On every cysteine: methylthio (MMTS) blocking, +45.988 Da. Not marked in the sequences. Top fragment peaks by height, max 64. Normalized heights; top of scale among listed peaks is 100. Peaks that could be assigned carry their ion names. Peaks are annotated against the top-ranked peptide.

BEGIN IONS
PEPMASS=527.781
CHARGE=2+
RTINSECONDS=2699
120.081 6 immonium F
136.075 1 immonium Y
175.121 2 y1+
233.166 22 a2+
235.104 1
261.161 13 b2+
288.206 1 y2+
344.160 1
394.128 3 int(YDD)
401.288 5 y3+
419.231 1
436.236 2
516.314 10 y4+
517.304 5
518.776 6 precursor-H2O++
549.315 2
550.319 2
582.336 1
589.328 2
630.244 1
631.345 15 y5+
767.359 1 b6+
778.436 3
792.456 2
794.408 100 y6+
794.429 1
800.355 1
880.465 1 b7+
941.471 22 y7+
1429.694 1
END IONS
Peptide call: LFYDDLIR
Probability: 99%
Alternative assignments: none
Mods: none; Calculated monoisotopic mass: 1053.5495 Da; Share of listed intensity explained: 89%; Backbone bonds with an ion: 7 of 7; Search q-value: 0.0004; Protein match: CCT-beta (Tb11.42.0003, Q386W9); Precursor neutral mass: 1053.547 Da; Residues the ladder does not order: none

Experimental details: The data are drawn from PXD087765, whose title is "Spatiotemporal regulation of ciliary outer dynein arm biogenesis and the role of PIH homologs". Sampled organism(s): Trypanosoma brucei. The study examines how PIH proteins, acting as cytoplasmic assembly factors, contribute to outer dynein arm assembly in Trypanosoma brucei. Proximity labelling (BioID) of four PIH proteins was performed, and cytosolic outer dynein arm complexes were pulled down via YFP-tagged intermediate chain IC1 from wild-type and PIH1D1 RNAi-depleted cells (72 h induction) to identify interactors. Protein cleavage by trypsin. The mass spectrometer used for acquisition was TripleTOF 5600.